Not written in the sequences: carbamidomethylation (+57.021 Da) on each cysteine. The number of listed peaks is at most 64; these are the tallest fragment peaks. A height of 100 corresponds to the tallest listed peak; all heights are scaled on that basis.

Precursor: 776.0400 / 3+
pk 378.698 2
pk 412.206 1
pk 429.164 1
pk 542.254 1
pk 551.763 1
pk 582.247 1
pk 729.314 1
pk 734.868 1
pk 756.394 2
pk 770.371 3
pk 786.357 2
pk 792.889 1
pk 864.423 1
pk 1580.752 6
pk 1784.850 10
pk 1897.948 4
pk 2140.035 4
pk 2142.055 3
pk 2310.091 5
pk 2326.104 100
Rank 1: GEAGNIGFP(+15.99)GP(+15.99)KGPSGDP(+15.99)GKPGER, very low, 10%; or GEAGNIGFP(+15.99)GPKGP(+15.99)SGDP(+15.99)GKPGER, very low, 10%; or GEAGNIGFP(+15.99)GP(+15.99)KGPSGDPGKP(+15.99)GER, very low, 10%; or GEAGNIGFP(+15.99)GPKGP(+15.99)SGDPGKP(+15.99)GER, very low, 10%
Positional isomers that this scan does not fully resolve.
Fragment assignments (best match):
| m/z | ion |
|---|---|
| 756.394 | y7 |
| 378.698 | y7++ |
| 1580.752 | y16 |
| 864.423 | y17++ |
| 1784.850 | y18 |
| 1897.948 | y19 |
| 2140.035 | y22 |
| 542.254 | b6 |
| 582.247 | b7-NH3 |
| 729.314 | b8-NH3 |
| 770.371 | precursor-NH3+++ |
| 2326.104 | precursor |

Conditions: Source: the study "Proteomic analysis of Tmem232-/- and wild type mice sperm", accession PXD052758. Sample species: Mus musculus. Conditions of this sample: material: sperm from caudal epididymis; time: 8 weeks old; multiplexed genotypes: Tmem232 knockout and wild type. Digest: trypsin. The data come from timsTOF Pro. The peak lists were processed by MaxQuant, which moves fragments of known charge to their 1+ m/z.